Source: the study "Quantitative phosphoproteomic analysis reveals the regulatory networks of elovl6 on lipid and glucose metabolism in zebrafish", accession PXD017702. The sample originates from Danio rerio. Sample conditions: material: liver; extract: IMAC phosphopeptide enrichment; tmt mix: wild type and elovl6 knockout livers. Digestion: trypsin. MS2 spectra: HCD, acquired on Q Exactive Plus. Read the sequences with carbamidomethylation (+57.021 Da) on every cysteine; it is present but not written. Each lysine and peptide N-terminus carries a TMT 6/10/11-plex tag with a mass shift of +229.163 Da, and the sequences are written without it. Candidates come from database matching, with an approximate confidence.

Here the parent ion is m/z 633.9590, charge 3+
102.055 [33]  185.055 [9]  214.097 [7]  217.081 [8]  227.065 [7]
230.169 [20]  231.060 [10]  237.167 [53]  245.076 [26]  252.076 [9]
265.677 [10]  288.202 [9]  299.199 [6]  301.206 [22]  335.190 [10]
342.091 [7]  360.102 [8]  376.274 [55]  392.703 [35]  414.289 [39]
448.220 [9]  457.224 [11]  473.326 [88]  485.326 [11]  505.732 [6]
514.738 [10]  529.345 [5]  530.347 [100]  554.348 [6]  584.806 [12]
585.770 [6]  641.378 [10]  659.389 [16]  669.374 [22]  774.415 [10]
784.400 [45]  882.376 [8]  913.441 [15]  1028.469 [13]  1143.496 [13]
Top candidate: ALAS(ph)DDEDDEGPK
Reliability: 99%
Modified residues: phosphorylation on S4
Calculated monoisotopic mass: 1898.8552 Da
Share of listed intensity explained: 82%
Cleavages seen: 9 of 12
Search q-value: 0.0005
Protein match: Protein IWS1 homolog isoform X1 (iws1, A0A8M1RRH3)
Residues: 357-369
Taxon: Danio rerio
Observed mass: 1898.855 Da
Marked peaks:
mz,ion
102.06,imm(E)
217.08,internal-DE-CO
227.07,internal-DE-H2O
230.17,cleaved tag
231.06,internal-DD
237.17,y2 2+
245.08,internal-DE
265.68,y3 2+
301.21,b1
342.09,internal-DDE-H2O
360.10,internal-DDE
376.27,y1
414.29,b2
473.33,y2
485.33,b3
530.35,y3
554.35,b4-H3PO4
641.38,y4-H2O
659.39,y4
669.37,b5-H3PO4
774.42,y5
784.40,b6-H3PO4
882.38,b6
913.44,b7-H3PO4
1028.47,b8-H3PO4
1143.50,b9-H3PO4